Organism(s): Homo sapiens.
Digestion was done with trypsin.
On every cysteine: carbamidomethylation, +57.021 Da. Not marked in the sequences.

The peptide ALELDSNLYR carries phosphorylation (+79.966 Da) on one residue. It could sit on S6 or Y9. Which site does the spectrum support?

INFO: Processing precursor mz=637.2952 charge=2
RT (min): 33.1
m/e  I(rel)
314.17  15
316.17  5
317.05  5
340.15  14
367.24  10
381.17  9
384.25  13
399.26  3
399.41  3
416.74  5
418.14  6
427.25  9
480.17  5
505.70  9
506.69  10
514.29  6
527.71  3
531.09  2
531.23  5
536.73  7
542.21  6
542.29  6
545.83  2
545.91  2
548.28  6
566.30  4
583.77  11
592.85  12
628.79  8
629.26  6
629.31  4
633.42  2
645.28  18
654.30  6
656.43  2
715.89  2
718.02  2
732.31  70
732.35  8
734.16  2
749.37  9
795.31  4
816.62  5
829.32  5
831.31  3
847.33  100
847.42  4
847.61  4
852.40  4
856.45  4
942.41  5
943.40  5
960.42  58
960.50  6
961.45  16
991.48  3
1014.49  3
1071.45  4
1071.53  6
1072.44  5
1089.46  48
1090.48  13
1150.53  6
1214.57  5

Evidence: y2 at 418.14, y3 at 531.23 and y4 at 645.28. Fits Y9. Does not fit S6. So it is Y9: ALELDSNLY[+79.9663]R.

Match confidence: near certain
Peak annotations: y2 +Y[+79.9663]R (418.14), y3 +L (531.23), y4 +N (645.28), y5 +S (732.31), y6 +D (847.33), y7 +L (960.42), y8 +E (1089.46), b3 +ALE (314.17), b4 +L (427.25), b5 +D (542.29), b6 +S (629.31), b8 +NL (856.45), y6-H2O (829.32), y7-H2O (942.41), y7-NH3 (943.40), y8-H2O (1071.45), y8-NH3 (1072.44), a4 (399.26), precursor-NH3++ (628.79)